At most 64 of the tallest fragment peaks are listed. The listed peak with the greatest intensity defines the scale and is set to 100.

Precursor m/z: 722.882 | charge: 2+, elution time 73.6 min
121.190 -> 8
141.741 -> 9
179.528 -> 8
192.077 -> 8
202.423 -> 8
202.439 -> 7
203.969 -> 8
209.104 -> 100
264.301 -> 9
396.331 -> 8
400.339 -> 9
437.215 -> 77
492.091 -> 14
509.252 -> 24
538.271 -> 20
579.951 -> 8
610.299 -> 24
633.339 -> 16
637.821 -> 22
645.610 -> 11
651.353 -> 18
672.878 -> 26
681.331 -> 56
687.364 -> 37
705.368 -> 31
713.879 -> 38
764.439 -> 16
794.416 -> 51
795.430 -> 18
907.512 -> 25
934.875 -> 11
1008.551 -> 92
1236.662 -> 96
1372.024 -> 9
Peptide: AHK[Succinyl]TIIATGGYGR
Confidence: 99%
Modifications: succinylation on K3
Monoisotopic mass: 1443.7470 Da
Matched intensity: 75%
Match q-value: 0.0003
Taxon: Saccharomyces cerevisiae
Order not fixed by the main ion series: G9-R13
Assigned peaks: 209.104 b2, 1236.662 y11, 1008.551 y10, 437.215 b3, 681.331 y7, 794.416 y8, 713.879 precursor-H2O++, 687.364 y12++, 907.512 y9, 509.252 y5, 610.299 y6, 538.271 b4, 651.353 b5, 764.439 b6, 633.339 b5-H2O

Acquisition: Biological source: Saccharomyces cerevisiae. Mitoplast proteins acetone-precipitated, reduced, alkylated, trypsin-digested, oxidised with H2O2, C18 SPE; 5% kept for protein background, 95% enriched with anti-succinyllysine antibody resin; LC-MS/MS on LTQ Orbitrap Elite. Sample conditions: material: mitochondria (mitoplasts); genotype: wild type; extract: anti-succinyllysine enrichment. The peptides come from proteins digested with trypsin. Acquired on LTQ Orbitrap Elite with HCD.